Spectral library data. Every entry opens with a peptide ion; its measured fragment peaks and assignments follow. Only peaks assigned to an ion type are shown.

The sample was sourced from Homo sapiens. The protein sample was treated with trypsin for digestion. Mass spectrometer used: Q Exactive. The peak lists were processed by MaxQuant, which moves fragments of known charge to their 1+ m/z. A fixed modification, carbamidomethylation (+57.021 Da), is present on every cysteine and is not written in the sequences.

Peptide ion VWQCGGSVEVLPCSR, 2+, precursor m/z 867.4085
133.042 ... 12 [C(cam) immonium], 159.091 ... 16 [W immonium], 175.119 ... 15 [y(1)+], 258.161 ... 15 [a(2)+], 286.155 ... 61 [b(2)+]
519.234 ... 100 [y(4)+], 632.320 ... 27 [y(5)+], 860.429 ... 29 [y(7)+], 1320.605 ... 49 [y(12)+]
Chance of being right: 99%

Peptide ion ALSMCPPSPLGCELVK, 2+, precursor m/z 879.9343
129.102 ... 7 [y(1)-H2O+], 130.086 ... 3 [y(1)-NH3+], 133.043 ... 26 [C(cam) immonium], 147.113 ... 10 [y(1)+], 157.097 ... 2 [int(PS-CO)]
157.133 ... 15 [a(2)+], 167.081 ... 6 [int(PS-H2O)], 185.093 ... 18 [int(PS)], 185.128 ... 20 [b(2)+], 191.084 ... 3 [int(SM-CO)]
201.122 ... 3 [int(LS)], 219.079 ... 7 [int(SM)], 246.180 ... 3 [y(2)+], 254.149 ... 21 [b(3)-H2O+], 272.159 ... 33 [b(3)+]
292.078 ... 2 [int(MC)], 379.109 ... 6 [int(SMC)], 385.190 ... 12 [b(4)-H2O+], 403.200 ... 3 [b(4)+], 670.322 ... 2 [y(12)-NH3++]
705.361 ... 3 [y(6)+], 915.492 ... 17 [y(8)+], 1002.529 ... 10 [y(9)+], 1099.582 ... 23 [y(10)+], 1196.633 ... 100 [y(11)+]
Chance of being right: 99%

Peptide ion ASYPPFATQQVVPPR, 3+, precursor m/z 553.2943
120.081 ... 37 [F immonium], 136.075 ... 100 [Y immonium], 169.133 ... 5 [int(VP-CO)], 175.119 ... 17 [y(1)+], 185.116 ... 4 [y(3)++]
197.129 ... 7 [int(VP)], 304.130 ... 6 [b(3)-H2O+], 316.166 ... 4 [int(PFA)], 352.197 ... 5 [y(3)-NH3+], 369.223 ... 49 [y(3)+]
413.220 ... 5 [int(PPFA)], 468.290 ... 26 [y(4)+], 567.361 ... 16 [y(5)+], 695.419 ... 13 [y(6)+], 823.472 ... 3 [y(7)+]
1336.739 ... 17 [y(12)+]
Chance of being right: 99%